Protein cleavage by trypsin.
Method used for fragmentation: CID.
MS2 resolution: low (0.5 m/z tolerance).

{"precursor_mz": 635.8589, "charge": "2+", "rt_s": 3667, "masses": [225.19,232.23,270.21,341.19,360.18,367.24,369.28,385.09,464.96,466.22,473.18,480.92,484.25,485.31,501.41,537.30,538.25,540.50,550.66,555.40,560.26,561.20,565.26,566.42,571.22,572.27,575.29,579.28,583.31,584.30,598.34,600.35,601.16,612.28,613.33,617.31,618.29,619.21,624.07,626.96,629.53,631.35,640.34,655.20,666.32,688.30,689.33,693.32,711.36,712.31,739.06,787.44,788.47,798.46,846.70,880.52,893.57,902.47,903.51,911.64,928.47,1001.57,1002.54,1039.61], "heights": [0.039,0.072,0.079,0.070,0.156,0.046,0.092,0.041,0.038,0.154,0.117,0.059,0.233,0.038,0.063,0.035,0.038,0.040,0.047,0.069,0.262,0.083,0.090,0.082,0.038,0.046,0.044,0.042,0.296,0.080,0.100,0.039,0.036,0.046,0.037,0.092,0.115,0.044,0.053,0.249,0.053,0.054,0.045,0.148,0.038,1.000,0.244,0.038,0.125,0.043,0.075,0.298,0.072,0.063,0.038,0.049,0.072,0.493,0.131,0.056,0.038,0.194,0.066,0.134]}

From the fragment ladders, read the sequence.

With a charge of 2+, the precursor at m/z 635.8589 amounts to 1269.703 Da as a neutral molecule.

y ladder, starting at 19.018 for water plus a proton, read from the C-terminus:
y2 232.23: +213.21 = a gap consistent with G + R, or N + V
y3 360.18: +127.95 = K/Q
y4 473.18: +113.00 = L/I
y5 560.26: +87.08 = S
y6 631.35: +71.09 = A
y7 688.30: +56.95 = G
y8 787.44: +99.14 = V
y9 902.47: +115.03 = D
y10 1001.57: +99.10 = V
MH+ exceeds the last y ion by 269.14, corresponding to a gap consistent with L/I + R

b ions read from the N-terminal end; the starting point is a proton (1.007):
b? 270.21: +269.20 = a gap consistent with L/I + R
b? 369.28: +99.07 = V
b? 484.25: +114.97 = D
b? 583.31: +99.06 = V
b? 640.34: +57.03 = G
b? 711.36: +71.02 = A
b? 798.46: +87.10 = S
b? 911.64: +113.18 = L/I
b? 1039.61: +127.97 = K/Q
From the last b ion to the whole peptide (MH+, less water): 213.09 = a gap consistent with G + R, or N + V

Together the steps give (269.20 Da)VDVGASL(K/Q)(213.21 Da), with each open stretch written as its mass. Each L may be isoleucine.

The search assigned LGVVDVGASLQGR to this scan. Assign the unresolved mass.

269.20: LGV, 269.174 by calculation
213.21: GR, 213.123 by calculation
The whole peptide comes to 1269.704 Da, against 1269.703 measured.

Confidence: almost certain
Ions assigned: y2 at 232.23 | y3 at 360.18 | y4 at 473.18 | y5 at 560.26 | y6 at 631.35 | y7 at 688.30 | y8 at 787.44 | y9 at 902.47 | y10 at 1001.57 | y12 2+ at 579.28 | b3 at 270.21 | b4 at 369.28 | b5 at 484.25 | b6 at 583.31 | b7 at 640.34 | b8 at 711.36 | b9 at 798.46 | b10 at 911.64 | b11 at 1039.61 | b5-H2O at 466.22 | b6-H2O at 565.26 | b8-H2O at 693.32 | b10-H2O at 893.57 | a4 at 341.19 | precursor-H2O 2+ at 626.96 | b5 isotope at 485.31 | y5 isotope at 561.20 | b6 isotope at 584.30 | y7 isotope at 689.33 | b8 isotope at 712.31 | y8 isotope at 788.47 | y9 isotope at 903.51 | y10 isotope at 1002.54